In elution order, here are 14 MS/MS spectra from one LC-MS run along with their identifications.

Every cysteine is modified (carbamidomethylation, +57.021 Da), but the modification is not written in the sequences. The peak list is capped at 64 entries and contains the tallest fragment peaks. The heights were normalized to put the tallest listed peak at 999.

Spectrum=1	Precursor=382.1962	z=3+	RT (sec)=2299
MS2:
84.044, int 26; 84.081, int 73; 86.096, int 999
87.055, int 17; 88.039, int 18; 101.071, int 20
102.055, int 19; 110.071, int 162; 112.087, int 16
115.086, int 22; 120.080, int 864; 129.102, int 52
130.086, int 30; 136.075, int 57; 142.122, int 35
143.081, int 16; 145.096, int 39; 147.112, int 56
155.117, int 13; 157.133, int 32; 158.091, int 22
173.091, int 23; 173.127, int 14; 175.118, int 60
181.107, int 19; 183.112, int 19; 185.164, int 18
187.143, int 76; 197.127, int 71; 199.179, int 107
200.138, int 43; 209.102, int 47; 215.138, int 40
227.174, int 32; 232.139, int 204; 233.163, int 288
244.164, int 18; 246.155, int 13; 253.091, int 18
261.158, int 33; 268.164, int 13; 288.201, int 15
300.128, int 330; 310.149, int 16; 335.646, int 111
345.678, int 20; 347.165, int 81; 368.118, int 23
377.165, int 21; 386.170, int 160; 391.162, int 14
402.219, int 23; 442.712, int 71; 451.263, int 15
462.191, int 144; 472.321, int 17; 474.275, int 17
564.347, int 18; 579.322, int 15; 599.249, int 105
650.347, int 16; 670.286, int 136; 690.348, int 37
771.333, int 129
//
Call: FIITAHDDGR
Posterior probability: 99%
Next best: none
Matched intensity: 85%
Organism: Sparus aurata
Identified fragments:
- imm L/I, 86.096
- imm F, 120.080
- y5++, 300.128
- a2+, 233.163
- y2+, 232.139
- imm H, 110.071
- y7++, 386.170
- y4+, 462.191
- y6+, 670.286
- y7+, 771.333
- y6++, 335.646
- internal II-CO, 199.179
- y5+, 599.249
- y3+, 347.165
- internal IT-CO, 187.143
- internal IT-H2O, 197.127
- y8++, 442.712
- y1+, 175.118
- internal AH, 209.102
- internal IT, 215.138
- internal TA-CO, 145.096
- b2+, 261.158
- internal II, 227.174
- internal TA, 173.091
- internal HDD, 368.118
- y1-NH3+, 158.091
- y7-H2O++, 377.165
- internal AH-CO, 181.107
- imm D, 88.039
- internal HD, 253.091
- internal TAH, 310.149
- imm R-NH3, 112.087

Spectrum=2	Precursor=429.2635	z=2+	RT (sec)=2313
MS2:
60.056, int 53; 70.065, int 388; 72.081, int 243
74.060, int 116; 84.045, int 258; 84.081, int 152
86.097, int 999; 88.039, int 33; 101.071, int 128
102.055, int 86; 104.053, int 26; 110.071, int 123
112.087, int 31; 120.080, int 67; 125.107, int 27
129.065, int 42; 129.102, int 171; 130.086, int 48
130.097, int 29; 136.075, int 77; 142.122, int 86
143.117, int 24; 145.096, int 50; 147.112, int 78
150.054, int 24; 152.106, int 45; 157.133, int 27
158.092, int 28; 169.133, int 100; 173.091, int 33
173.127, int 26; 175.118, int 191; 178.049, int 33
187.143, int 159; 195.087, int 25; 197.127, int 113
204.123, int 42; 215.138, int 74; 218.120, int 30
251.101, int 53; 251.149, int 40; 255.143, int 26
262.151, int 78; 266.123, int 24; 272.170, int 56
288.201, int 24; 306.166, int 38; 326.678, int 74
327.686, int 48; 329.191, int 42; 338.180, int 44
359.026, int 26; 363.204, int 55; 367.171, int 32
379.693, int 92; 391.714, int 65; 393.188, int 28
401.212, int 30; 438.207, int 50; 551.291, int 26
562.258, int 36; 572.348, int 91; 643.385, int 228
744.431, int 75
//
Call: LTAGQVLR
Posterior probability: 99%
Next best: none
Matched intensity: 49%
Organism: Sparus aurata
Identified fragments:
- imm L/I, 86.097
- imm Q-NH3, 84.045
- imm V, 72.081
- y6+, 643.385
- y1+, 175.118
- a2+, 187.143
- imm Q, 101.071
- imm T, 74.060
- b2-H2O+, 197.127
- y5+, 572.348
- y7+, 744.431
- b2+, 215.138
- imm R-NH3, 112.087
- y1-NH3+, 158.092
- y2+, 288.201

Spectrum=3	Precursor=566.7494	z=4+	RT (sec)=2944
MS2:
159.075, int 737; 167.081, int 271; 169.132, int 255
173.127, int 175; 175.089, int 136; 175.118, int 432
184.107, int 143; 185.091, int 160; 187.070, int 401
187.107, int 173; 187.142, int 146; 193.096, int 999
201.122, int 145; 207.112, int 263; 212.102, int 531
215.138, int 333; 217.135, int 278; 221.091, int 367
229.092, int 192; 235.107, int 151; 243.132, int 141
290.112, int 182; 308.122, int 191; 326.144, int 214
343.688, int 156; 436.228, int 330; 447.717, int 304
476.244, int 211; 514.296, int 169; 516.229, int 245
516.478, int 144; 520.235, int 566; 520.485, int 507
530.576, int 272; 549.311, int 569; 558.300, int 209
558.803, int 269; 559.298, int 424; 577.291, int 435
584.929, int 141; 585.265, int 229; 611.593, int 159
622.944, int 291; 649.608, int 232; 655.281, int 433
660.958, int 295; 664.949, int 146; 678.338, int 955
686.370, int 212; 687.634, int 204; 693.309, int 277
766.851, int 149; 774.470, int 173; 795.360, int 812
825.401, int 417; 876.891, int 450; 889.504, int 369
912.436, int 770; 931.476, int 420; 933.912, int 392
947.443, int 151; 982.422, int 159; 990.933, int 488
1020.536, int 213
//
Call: GEPNNYGGQREDCTHINFR
Posterior probability: 90%
Next best: none
Matched intensity: 40%
Identified fragments:
- y13++, 795.360
- a2+, 159.075
- y4+, 549.311
- y17++++, 520.235
- y17++++ 13C, 520.485
- y16++, 990.933
- y14++, 876.891
- y1+, 175.118
- b2+, 187.070
- y15++, 933.912
- y3+, 436.228
- y16+++, 660.958
- y15+++, 622.944
- y17+++, 693.309
- y13+++, 530.576
- y14+++ 13C, 585.265
- internal PNN, 326.144
- y5+, 686.370
- y16-NH3++, 982.422
- y5++, 343.688
- y7+, 947.443
- y12++, 766.851
- y14+++, 584.929

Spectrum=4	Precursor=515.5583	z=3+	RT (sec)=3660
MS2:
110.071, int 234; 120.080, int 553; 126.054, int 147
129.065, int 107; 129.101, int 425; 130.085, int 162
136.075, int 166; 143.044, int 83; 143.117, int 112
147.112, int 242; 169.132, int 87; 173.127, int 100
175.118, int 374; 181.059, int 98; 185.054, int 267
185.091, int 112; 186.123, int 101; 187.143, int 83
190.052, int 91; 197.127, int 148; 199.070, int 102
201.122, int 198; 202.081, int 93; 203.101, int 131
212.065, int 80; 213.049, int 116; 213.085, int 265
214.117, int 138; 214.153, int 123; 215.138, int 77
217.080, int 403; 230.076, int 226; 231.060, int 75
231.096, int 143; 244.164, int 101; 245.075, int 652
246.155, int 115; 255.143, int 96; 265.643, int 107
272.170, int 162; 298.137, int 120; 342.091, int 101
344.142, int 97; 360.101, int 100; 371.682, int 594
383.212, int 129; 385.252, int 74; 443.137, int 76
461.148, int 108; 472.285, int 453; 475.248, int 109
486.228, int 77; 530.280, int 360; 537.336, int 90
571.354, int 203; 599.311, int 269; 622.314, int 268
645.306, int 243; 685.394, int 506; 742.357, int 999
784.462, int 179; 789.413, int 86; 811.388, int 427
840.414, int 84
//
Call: DNTEDDIPDFHAR
Posterior probability: 99%
Next best: none
Matched intensity: 37%
Organism: Sparus aurata
Identified fragments:
- y6+, 742.357
- y6++, 371.682
- imm F, 120.080
- y1+, 175.118
- y4+, 530.280
- y5+, 645.306
- imm H, 110.071
- b2+, 230.076
- y3+, 383.212
- b2-NH3+, 213.049
- y2+, 246.155
- internal TEDD, 461.148
- y4++, 265.643
- internal EDD-H2O, 342.091
- internal EDD, 360.101
- internal DDI, 344.142
- a2+, 202.081
- b2-H2O+, 212.065
- b4-NH3+, 443.137

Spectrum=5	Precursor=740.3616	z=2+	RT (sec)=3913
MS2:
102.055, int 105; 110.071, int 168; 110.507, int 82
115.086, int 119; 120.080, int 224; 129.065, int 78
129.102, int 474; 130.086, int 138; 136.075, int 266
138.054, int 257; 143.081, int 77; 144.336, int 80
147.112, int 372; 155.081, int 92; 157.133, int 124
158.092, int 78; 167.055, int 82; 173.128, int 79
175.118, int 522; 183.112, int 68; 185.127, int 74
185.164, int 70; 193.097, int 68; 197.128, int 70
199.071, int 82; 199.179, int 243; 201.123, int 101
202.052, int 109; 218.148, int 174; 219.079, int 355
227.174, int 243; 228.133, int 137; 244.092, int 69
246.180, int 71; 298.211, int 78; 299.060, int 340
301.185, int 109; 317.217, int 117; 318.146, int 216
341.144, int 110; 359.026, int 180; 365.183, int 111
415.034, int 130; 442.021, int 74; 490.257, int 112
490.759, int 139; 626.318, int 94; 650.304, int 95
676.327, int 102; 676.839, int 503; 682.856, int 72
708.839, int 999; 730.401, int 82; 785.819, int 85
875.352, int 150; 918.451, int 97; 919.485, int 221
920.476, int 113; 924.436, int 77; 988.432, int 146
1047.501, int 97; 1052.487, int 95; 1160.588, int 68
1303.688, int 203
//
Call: LANDM(ox)PNEYVVAK
Posterior probability: 90%
Next best: none
Matched intensity: 21%
Organism: Sparus aurata
Identified fragments:
- y1-H2O+, 129.102
- y1+, 147.112
- imm Y, 136.075
- y8+, 919.485
- y2+, 218.148
- y1-NH3+, 130.086
- a2+, 157.133
- y3+, 317.217
- imm E, 102.055
- y2-NH3+, 201.123
- b2+, 185.127

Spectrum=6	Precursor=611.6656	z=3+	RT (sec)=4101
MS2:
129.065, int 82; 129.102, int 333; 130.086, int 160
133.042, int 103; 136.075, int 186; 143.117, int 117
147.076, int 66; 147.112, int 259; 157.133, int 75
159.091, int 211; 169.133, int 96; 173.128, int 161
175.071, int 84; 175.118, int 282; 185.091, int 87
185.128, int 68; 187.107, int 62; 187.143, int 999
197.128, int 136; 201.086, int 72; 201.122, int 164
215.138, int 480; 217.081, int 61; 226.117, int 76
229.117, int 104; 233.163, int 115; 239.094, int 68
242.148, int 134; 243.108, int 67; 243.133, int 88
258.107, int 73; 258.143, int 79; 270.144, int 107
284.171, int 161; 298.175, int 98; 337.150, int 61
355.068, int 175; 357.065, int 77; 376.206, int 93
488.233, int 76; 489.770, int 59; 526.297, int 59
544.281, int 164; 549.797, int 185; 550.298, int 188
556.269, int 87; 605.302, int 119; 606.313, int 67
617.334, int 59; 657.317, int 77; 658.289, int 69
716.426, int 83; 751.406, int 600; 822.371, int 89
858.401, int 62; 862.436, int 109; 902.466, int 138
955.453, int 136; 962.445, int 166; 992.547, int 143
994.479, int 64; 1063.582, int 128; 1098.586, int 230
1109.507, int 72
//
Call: TLAEQNLALQPQLEHK
Posterior probability: 99%
Next best: none
Matched intensity: 42%
Organism: Sparus aurata
Identified fragments:
- a2+, 187.143
- y6+, 751.406
- b2+, 215.138
- y1-H2O+, 129.102
- y1+, 147.112
- y2+, 284.171
- y1-NH3+, 130.086
- y8+, 992.547
- b2-H2O+, 197.128
- y9+, 1063.582
- internal PQLEH, 605.302
- y7-NH3+, 862.436
- y6++, 376.206
- b6+, 657.317
- y4+, 526.297

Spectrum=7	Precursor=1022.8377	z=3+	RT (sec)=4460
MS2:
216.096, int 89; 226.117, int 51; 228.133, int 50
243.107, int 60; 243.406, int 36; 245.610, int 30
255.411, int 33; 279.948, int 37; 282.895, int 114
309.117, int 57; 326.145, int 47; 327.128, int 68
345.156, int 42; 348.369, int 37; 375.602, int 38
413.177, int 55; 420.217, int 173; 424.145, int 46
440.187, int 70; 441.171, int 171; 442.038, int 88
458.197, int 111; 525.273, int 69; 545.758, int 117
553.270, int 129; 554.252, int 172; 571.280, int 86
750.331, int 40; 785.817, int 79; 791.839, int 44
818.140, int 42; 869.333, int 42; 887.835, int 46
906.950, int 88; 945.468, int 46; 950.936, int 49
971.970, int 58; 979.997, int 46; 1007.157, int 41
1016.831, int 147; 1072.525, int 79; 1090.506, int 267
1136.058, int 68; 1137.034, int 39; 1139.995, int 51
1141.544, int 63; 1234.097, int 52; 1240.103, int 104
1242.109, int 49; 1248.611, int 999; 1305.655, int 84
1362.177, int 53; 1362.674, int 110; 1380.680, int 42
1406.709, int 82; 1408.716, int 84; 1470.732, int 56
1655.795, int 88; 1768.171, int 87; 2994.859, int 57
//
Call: QSQNIPQQSLMRPNPSAVPGSVNTDASSR
Posterior probability: 90%
Next best: none
Matched intensity: 63%
Organism: Sparus aurata
Identified fragments:
- y24++, 1248.611
- y11+, 1090.506
- y4+, 420.217
- b5-NH3+, 554.252
- b4-NH3+, 441.171
- precursor-H2O+++, 1016.831
- b5-H2O+, 553.270
- y11++, 545.758
- b4+, 458.197
- y26++ 13C, 1362.674
- y24-NH3++, 1240.103
- b2+, 216.096
- y17+, 1655.795
- b5+, 571.280
- b4-H2O+, 440.187
- y22++, 1136.058
- b3-NH3+, 327.128
- internal QN, 243.107
- y19++, 971.970
- y26++, 1362.177
- internal PQ, 226.117
- internal NI, 228.133
- b3-H2O+, 326.145
- b18-H2O++, 979.997
- y7+, 750.331

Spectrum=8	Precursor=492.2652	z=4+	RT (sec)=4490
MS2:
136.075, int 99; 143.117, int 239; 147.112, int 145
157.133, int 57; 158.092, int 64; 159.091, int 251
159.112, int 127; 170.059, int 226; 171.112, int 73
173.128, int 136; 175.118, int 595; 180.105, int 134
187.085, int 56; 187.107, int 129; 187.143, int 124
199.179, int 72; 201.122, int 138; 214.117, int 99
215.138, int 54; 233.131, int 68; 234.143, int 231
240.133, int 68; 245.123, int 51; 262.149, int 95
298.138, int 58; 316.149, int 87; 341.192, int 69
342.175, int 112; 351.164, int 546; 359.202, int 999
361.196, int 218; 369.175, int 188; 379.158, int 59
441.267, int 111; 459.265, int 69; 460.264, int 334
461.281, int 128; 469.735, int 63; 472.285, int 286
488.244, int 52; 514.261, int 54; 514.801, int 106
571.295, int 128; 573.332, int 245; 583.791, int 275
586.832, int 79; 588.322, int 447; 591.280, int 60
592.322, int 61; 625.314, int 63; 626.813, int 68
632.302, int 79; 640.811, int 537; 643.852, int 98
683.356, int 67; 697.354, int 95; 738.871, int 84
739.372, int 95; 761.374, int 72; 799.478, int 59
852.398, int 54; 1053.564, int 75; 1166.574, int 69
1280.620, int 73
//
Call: VTDLHRESIDNLTIPSR
Posterior probability: 99%
Next best: none
Matched intensity: 47%
Organism: Sparus aurata
Identified fragments:
- y3+, 359.202
- y1+, 175.118
- b11++, 640.811
- y4+, 472.285
- b10++, 583.791
- y5+, 573.332
- b2+, 201.122
- a2+, 173.128
- y3++, 180.105
- internal LT-CO, 187.143
- y3-NH3+, 342.175
- b12++, 697.354
- y2+, 262.149
- b13-H2O++ 13C, 739.372
- b3+, 316.149
- b13-H2O++, 738.871
- b11-NH3++, 632.302
- b11+, 1280.620
- y3-H2O+, 341.192
- b10+, 1166.574
- y1-NH3+, 158.092
- b8++, 469.735
- b3-H2O+, 298.138
- internal LT, 215.138
- y2-NH3+, 245.123

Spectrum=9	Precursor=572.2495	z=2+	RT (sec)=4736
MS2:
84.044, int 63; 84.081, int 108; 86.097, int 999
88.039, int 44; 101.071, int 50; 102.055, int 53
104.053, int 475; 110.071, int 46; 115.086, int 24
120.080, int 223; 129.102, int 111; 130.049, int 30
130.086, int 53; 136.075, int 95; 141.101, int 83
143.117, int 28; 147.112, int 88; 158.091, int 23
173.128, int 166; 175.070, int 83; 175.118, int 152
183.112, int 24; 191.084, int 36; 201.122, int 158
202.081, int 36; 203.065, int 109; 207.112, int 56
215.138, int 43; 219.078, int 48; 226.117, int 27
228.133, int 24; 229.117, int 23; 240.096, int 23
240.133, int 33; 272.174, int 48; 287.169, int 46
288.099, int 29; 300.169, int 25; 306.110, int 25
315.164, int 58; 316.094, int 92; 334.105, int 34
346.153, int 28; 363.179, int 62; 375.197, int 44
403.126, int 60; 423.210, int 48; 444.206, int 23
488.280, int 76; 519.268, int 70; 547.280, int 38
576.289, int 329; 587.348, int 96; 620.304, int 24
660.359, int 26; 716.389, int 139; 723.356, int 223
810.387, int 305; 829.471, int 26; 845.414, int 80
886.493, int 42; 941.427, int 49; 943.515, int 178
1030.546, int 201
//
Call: DSMSFGGVGMR
Posterior probability: 99%
Next best: none
Matched intensity: 39%
Organism: Sparus aurata
Identified fragments:
- imm M, 104.053
- y6+, 576.289
- y8+, 810.387
- imm F, 120.080
- y7+, 723.356
- y1+, 175.118
- b2+, 203.065
- b3-H2O+, 316.094
- a2+, 175.070
- y5+, 519.268
- y3+, 363.179
- b4-H2O+, 403.126
- y9+, 941.427
- a1+, 88.039
- b3+, 334.105
- y3-NH3+, 346.153
- a3+, 306.110
- y1-NH3+, 158.091
Apparently also in the isolation window: ISGGLEVLAER (2+, m/z 572.32): b2+ 201.122, b4+ 315.164, y3+ 375.197, y4+ 488.280, y5+ 587.348, y6+ 716.389, y7+ 829.471, y8+ 886.493, y9+ 943.515, y10+ 1030.546

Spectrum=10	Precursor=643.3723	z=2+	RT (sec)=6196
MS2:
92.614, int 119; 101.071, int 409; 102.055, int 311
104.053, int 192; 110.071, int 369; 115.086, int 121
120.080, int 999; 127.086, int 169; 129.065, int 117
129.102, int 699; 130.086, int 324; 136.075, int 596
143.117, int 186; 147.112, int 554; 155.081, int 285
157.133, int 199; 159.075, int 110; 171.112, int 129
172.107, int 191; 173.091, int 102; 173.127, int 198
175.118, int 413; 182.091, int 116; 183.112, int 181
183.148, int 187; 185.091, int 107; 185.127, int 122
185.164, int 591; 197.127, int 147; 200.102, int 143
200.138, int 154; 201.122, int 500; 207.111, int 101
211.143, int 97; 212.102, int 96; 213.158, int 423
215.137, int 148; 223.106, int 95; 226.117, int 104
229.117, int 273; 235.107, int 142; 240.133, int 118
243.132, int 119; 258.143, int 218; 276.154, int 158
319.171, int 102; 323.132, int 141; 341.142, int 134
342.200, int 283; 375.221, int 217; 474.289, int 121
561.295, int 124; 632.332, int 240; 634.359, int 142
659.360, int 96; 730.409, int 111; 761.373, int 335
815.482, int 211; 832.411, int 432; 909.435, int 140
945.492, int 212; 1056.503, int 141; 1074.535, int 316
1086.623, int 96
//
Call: QATGLDLLVVEK
Posterior probability: 99%
Next best: none
Matched intensity: 27%
Organism: Sparus aurata
Identified fragments:
- y1-H2O+, 129.102
- y1+, 147.112
- a1+, 101.071
- y1-NH3+, 130.086
- imm E, 102.055
- y2-H2O+, 258.143
- y3+, 375.221
- y7+, 815.482
- a2+, 172.107
- y2+, 276.154
- b2+, 200.102
- precursor-H2O++, 634.359
- b4-NH3+, 341.142
- y4+, 474.289
- b2-H2O+, 182.091
- y10+, 1086.623
Apparently also in the isolation window: LVELAEALESGR (2+, m/z 643.85): y1+ 175.118, b2+ 213.158, y3+ 319.171, b3+ 342.200, y5+ 561.295, y6+ 632.332, y7+ 761.373, y8+ 832.411, y9+ 945.492, y10+ 1074.535

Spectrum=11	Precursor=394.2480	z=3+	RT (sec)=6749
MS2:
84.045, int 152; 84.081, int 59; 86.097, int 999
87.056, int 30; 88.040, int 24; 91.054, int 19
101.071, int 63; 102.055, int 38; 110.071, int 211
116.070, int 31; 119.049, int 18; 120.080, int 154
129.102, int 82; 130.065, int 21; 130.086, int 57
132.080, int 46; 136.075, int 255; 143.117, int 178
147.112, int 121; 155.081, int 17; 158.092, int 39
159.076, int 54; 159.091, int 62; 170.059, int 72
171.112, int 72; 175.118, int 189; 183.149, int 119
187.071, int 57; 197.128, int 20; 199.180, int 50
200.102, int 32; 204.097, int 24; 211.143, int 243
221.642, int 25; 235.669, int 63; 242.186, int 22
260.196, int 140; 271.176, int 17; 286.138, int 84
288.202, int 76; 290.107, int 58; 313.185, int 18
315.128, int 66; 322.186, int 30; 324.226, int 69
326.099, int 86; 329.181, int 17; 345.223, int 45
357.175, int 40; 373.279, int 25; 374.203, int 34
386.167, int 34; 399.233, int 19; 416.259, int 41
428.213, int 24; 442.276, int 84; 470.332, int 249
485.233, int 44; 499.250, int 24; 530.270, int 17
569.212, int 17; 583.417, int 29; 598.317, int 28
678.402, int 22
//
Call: AVDAQLLPLIK
Posterior probability: 99%
Next best: none
Matched intensity: 63%
Identified fragments:
- imm L/I, 86.097
- y4+, 470.332
- internal LP, 211.143
- a2+, 143.117
- imm Q-NH3, 84.045
- y2+, 260.196
- y1+, 147.112
- internal LP-CO, 183.149
- b3+, 286.138
- y1-H2O+, 129.102
- b2+, 171.112
- internal LLP, 324.226
- internal DAQ, 315.128
- imm Q, 101.071
- y4++, 235.669
- imm K-NH3, 84.081
- y1-NH3+, 130.086
- internal DA, 187.071
- internal DA-CO, 159.076
- b5+, 485.233
- b4+, 357.175
- internal AQ, 200.102
- y5+, 583.417
- b6+, 598.317
- y3+, 373.279
- imm D, 88.040
- internal DAQL, 428.213
- y2-H2O+, 242.186
- internal AQL, 313.185
- a4+, 329.181

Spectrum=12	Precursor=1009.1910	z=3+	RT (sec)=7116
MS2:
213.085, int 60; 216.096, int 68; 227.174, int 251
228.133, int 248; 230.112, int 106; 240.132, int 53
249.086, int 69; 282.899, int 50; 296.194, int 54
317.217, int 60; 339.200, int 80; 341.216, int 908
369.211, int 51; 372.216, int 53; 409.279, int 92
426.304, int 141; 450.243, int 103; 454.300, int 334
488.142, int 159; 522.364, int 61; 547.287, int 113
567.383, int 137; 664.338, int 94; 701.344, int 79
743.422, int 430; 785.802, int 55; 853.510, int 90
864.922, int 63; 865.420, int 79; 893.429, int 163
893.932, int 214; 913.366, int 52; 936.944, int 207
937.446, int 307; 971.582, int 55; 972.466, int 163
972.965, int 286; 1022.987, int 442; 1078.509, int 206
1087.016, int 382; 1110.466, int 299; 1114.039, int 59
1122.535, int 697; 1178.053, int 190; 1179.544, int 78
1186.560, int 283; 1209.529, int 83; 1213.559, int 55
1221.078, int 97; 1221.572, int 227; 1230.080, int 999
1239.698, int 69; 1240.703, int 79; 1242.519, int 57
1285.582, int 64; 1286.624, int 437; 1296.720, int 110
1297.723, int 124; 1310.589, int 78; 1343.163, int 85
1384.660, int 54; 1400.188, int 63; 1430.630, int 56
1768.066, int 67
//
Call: LLNLLSQAQTASGPMVEQASQDGRGQAVR
Posterior probability: 99%
Next best: none
Matched intensity: 77%
Organism: Sparus aurata
Identified fragments:
- y24++, 1230.080
- b3+, 341.216
- y22++, 1122.535
- y20++, 1022.987
- y25++, 1286.624
- y7+, 743.422
- y21++, 1087.016
- b4+, 454.300
- y18++ 13C, 937.446
- y19++ 13C, 972.965
- y23++, 1186.560
- b2+, 227.174
- internal LN, 228.133
- y24-NH3++, 1221.572
- y17++ 13C, 893.932
- y18++, 936.944
- y21-NH3++, 1078.509
- y23-NH3++, 1178.053
- y17++, 893.429
- y19++, 972.466
- a4+, 426.304
- b5+, 567.383
- internal QT, 230.112
- y24-H2O++, 1221.078
- b8+, 853.510
- y26++, 1343.163
- y13++, 701.344
- y16++ 13C, 865.420
- internal SQ, 216.096
- y16++, 864.922
- y27++, 1400.188
- y13-NH3+, 1384.660
- y7++, 372.216

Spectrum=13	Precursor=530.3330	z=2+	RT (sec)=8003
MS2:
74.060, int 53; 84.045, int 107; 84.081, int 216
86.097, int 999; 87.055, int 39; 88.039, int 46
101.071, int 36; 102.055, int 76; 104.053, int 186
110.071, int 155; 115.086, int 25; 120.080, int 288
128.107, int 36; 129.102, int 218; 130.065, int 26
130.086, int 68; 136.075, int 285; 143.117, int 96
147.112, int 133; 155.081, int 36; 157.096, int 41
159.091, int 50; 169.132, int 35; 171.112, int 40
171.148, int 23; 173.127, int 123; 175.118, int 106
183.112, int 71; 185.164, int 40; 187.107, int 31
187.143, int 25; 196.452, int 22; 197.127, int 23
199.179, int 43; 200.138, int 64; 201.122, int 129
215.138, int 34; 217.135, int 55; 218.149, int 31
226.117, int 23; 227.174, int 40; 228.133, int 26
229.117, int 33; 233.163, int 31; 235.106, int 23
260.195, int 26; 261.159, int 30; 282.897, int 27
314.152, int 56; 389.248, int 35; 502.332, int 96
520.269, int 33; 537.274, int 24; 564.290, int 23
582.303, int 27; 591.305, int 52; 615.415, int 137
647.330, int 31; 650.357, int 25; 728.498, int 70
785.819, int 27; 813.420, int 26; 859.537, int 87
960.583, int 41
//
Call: VTMLLLLTR
Posterior probability: 99%
Next best: none
Matched intensity: 46%
Organism: Sparus aurata
Identified fragments:
- imm L/I, 86.097
- imm M, 104.053
- y5+, 615.415
- b2+, 201.122
- a2+, 173.127
- y1+, 175.118
- y4+, 502.332
- y7+, 859.537
- b2-H2O+, 183.112
- y6+, 728.498
- b3-H2O+, 314.152
- imm T, 74.060
- internal LL-CO, 199.179
- y8+, 960.583
- internal LL, 227.174
- y3+, 389.248
- internal LT, 215.138
- internal LT-CO, 187.143
- internal LT-H2O, 197.127

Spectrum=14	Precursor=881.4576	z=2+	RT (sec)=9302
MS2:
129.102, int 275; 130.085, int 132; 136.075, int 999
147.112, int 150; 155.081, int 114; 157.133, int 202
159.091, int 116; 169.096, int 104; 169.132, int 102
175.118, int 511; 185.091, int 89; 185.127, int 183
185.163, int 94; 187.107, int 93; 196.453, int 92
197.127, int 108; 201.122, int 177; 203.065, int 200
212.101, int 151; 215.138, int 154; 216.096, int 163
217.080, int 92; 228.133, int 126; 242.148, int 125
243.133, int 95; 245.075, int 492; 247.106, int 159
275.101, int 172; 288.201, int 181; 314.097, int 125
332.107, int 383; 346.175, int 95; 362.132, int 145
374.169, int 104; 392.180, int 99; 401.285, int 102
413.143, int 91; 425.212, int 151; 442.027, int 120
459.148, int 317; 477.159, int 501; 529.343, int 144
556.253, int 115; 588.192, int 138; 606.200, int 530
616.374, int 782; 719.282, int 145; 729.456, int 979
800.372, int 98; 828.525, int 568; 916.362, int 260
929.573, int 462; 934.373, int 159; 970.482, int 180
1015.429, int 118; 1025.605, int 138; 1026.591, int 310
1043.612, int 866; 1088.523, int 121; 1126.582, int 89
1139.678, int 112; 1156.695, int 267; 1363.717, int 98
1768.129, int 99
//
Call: (pyro)-QYSDELNTVISQLLR
Posterior probability: 99%
Next best: none
Matched intensity: 76%
Organism: Sparus aurata
Identified fragments:
- imm Y, 136.075
- y6+, 729.456
- y9+, 1043.612
- y5+, 616.374
- y7+, 828.525
- b5+, 606.200
- y1+, 175.118
- b4+, 477.159
- internal DE, 245.075
- y8+, 929.573
- internal SDE, 332.107
- b4-H2O+, 459.148
- y9-NH3+, 1026.591
- y10+, 1156.695
- b8-H2O+, 916.362
- internal SD, 203.065
- y2+, 288.201
- internal TV, 201.122
- b2+, 275.101
- internal NT, 216.096
- b8+, 934.373
- a2+, 247.106
- internal EL-CO, 215.138
- b6+, 719.282
- b3+, 362.132
- y4+, 529.343
- b5-H2O+, 588.192
- y9-H2O+, 1025.605
- internal LN, 228.133
- internal SDE-H2O, 314.097
- internal QL, 242.148
- b9-H2O+, 1015.429
- y10-NH3+, 1139.678
- y3+, 401.285
- internal EL, 243.133
- internal DE-CO, 217.080
Apparently also in the isolation window: LAVSEVVHQATLDVDEAGATAAAATGVGIMLMSYR (4+, m/z 880.20): b2+ 185.127, y3+ 425.212, y4+ 556.253, y6+ 800.372, y8+ 970.482, b13+ 1363.717

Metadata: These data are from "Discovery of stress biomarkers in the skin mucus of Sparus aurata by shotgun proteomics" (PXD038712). organism=Sparus aurata. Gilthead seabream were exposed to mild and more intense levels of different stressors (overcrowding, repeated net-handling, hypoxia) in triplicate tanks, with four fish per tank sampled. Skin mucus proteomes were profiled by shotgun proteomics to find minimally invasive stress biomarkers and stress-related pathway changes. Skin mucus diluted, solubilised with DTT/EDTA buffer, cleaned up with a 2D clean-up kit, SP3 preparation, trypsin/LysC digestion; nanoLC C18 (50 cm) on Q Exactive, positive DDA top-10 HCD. Recorded for this sample: material: skin mucus; treatment: hypoxia. Digestion protease: trypsin. Instrument for these spectra: Q Exactive.